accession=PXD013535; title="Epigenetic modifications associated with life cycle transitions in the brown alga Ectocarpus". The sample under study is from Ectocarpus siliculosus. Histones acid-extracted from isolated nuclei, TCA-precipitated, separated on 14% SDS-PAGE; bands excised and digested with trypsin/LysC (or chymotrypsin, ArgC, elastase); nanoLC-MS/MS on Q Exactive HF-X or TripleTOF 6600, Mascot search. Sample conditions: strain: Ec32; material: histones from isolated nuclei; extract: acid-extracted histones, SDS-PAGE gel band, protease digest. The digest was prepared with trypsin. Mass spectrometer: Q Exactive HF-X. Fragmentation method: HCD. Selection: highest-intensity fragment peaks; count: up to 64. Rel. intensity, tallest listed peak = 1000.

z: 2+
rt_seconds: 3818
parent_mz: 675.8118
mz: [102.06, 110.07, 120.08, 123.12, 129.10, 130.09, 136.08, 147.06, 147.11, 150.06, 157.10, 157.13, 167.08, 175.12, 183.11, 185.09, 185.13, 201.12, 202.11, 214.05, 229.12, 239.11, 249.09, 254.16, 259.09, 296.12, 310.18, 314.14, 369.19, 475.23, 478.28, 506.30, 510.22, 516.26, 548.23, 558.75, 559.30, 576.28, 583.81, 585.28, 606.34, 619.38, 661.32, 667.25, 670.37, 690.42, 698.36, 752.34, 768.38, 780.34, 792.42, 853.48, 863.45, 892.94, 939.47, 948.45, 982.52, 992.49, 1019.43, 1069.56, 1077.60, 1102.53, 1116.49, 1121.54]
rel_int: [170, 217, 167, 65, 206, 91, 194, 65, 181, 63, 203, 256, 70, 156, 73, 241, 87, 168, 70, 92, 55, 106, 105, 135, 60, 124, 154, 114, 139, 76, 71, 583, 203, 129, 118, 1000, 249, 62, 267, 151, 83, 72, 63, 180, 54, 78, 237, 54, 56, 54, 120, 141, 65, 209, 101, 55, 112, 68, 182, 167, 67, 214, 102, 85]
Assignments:
175.12	y1
939.47	y7
1102.53	y8
249.09	b2
185.09	b2-CH4SO
102.06	Imm-E
120.08	Imm-F
136.08	Imm-Y
Call: TM[Oxidation]YNNFEIFR, 0.90
Calculated mass: 1349.6074 Da
Share of listed intensity explained: 14%
Backbone bonds with an ion: 3 of 9
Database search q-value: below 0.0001
Source protein: Eukaryotic translation initiation factor 3 subunit B (EIF3b, D7FKV7)
Protein positions: 419-428
Measured neutral mass: 1349.609 Da
Order not shown by the fragments: T1-M2, N4-F9
Probably co-isolated: ALPSEYAIPVYK (2+), giving y1 147.11, b2 185.13, y2 310.18, y4 506.30, y5 619.38, b6 661.32, y6 690.42, y7 853.48, y8 982.52, y9 1069.56